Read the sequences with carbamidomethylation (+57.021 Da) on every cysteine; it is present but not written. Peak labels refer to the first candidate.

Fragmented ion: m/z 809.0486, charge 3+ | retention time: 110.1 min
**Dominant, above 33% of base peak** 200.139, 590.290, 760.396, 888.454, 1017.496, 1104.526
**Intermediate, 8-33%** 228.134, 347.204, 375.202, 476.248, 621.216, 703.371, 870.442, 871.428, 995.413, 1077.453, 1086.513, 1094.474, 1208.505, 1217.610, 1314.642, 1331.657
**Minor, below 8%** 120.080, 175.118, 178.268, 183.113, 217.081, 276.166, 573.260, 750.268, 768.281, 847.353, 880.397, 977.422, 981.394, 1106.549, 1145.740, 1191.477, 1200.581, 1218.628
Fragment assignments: 120.080 [F immonium] | 175.118 [y1] | 200.139 [a2] | 217.081 [int. SE] | 228.134 [b2] | 276.166 [y2] | 347.204 [y3] | 375.202 [b3] | 476.248 [b4] | 573.260 [y5-NH3] | 590.290 [y5] | 703.371 [y6] | 760.396 [y7] | 870.442 [y8-H2O] | 871.428 [y8-NH3] | 888.454 [y8] | 995.413 [b8] | 1017.496 [y9] | 1077.453 [b9-NH3] | 1086.513 [y10-H2O] | 1094.474 [b9] | 1104.526 [y10] | 1200.581 [y11-NH3] | 1208.505 [b10] | 1217.610 [y11] | 1314.642 [y12-NH3] | 1331.657 [y12]
Candidate peptides:
#1 NLFTGW(+31.99)EDVNLSEQGINEATR: fairly confident
PTMs: dioxidation on W6
Precursor error: +1.9 ppm
Intensity explained: 90%
Bonds covered: 15 of 20
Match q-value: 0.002
Neutral mass: 2424.124 Da

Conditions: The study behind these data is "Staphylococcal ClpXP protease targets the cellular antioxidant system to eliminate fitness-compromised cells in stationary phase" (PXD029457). The material is from Staphylococcus aureus. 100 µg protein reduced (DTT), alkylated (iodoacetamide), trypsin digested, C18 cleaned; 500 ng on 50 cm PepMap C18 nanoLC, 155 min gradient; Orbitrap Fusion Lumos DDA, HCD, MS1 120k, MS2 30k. Enzymatic digestion was performed using trypsin. Instrument: Orbitrap Fusion Lumos.